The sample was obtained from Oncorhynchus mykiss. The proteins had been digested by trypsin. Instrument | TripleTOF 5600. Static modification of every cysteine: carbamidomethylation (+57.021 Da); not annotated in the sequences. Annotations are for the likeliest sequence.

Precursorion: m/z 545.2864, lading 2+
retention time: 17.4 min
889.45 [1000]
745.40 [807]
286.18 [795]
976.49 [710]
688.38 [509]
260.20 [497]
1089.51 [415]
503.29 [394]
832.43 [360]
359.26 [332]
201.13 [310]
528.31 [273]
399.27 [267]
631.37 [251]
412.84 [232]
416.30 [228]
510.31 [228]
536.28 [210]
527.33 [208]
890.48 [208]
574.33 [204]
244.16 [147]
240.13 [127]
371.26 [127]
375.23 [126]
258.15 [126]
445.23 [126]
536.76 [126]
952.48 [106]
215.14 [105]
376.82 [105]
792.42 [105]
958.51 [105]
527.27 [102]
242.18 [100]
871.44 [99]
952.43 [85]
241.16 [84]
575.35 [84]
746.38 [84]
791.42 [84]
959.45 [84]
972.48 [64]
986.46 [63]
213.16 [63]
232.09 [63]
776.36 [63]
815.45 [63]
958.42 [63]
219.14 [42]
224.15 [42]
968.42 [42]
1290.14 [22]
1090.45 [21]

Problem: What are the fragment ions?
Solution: 232.09 int(SGS), 240.13 b3-H2O, 258.15 b3, 375.23 y3, 445.23 y11²⁺, 503.29 y5, 536.28 p-H2O²⁺, 536.76 p-NH3²⁺, 574.33 y6, 688.38 y8, 745.40 y9, 832.43 y10, 871.44 y11-H2O, 889.45 y11, 959.45 y12-NH3, 976.49 y12

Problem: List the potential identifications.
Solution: LSGSGGGAGATVR
Chance of being right: 0.99
Close rivals: none in contention

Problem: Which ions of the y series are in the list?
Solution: y3, y5, y6, y8, y9, y10, y11 and y12.